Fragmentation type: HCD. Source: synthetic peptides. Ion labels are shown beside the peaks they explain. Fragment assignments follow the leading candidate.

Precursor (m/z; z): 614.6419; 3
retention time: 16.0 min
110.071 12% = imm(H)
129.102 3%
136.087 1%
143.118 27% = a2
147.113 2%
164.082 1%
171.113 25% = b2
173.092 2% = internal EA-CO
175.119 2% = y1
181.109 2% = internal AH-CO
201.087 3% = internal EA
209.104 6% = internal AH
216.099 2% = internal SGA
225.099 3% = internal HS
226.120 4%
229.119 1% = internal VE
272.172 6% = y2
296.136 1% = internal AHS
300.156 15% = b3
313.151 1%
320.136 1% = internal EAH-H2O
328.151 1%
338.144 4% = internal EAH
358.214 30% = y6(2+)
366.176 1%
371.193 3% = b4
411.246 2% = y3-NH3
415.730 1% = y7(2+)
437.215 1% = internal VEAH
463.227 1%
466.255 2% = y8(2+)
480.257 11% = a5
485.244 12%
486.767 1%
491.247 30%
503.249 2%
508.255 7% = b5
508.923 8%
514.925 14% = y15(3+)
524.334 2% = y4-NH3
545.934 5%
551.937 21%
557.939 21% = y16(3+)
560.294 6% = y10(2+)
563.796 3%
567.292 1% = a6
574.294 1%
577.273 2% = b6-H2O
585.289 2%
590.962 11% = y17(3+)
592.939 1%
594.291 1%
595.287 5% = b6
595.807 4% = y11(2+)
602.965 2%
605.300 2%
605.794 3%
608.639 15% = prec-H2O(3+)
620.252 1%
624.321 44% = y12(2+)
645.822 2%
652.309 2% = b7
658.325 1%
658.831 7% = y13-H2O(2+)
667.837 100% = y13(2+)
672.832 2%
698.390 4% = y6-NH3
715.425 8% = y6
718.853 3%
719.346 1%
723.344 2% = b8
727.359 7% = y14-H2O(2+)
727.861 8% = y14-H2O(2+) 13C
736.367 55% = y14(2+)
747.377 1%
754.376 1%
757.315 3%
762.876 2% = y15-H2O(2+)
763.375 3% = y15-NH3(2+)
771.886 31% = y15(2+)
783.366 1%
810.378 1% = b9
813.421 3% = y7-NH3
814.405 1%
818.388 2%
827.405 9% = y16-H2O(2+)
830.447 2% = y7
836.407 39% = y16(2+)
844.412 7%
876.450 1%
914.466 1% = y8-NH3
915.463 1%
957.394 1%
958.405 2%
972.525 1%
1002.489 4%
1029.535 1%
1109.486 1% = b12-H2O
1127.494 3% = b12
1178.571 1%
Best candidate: AVEAHSGASTTDSSLRPR
Assignment confidence: almost certain
Competing matches: none
Matched intensity: 79% | Observed mass: 1840.904 Da